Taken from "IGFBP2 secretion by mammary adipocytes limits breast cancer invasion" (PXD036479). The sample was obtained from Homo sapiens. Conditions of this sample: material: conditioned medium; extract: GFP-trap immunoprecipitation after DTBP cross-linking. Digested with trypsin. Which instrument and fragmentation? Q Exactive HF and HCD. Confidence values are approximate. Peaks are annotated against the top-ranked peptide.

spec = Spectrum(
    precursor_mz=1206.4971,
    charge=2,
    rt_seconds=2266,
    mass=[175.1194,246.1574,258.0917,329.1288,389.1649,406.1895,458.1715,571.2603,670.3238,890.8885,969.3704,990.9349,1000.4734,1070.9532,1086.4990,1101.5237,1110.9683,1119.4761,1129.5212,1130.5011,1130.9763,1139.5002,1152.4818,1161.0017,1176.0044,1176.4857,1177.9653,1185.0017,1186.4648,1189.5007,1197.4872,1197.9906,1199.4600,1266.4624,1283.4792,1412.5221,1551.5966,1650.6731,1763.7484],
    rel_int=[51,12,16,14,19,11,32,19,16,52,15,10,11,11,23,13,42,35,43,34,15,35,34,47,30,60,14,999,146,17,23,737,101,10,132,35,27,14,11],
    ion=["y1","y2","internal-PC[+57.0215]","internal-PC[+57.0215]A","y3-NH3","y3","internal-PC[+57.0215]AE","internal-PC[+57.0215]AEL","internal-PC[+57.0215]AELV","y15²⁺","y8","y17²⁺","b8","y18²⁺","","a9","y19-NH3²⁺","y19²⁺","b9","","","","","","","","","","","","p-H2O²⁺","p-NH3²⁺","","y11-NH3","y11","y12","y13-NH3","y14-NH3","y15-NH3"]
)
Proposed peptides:
#1 [+43.0058]-MPC[+57.0215]AELVREPGC[+57.0215]GC[+57.0215]C[+57.0215]SVC[+57.0215]AR 0.90
Modifications: carbamylation on the N-terminus, carbamidomethylation on C3, carbamidomethylation on C12, carbamidomethylation on C14, carbamidomethylation on C15 and carbamidomethylation on C18 | Molecular formula: C92H154N32O32S6 | Theoretical neutral mass: 2410.9731 Da | Precursor error: +2.7 ppm | Bonds covered: 10 of 19 | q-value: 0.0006 | Species: Homo sapiens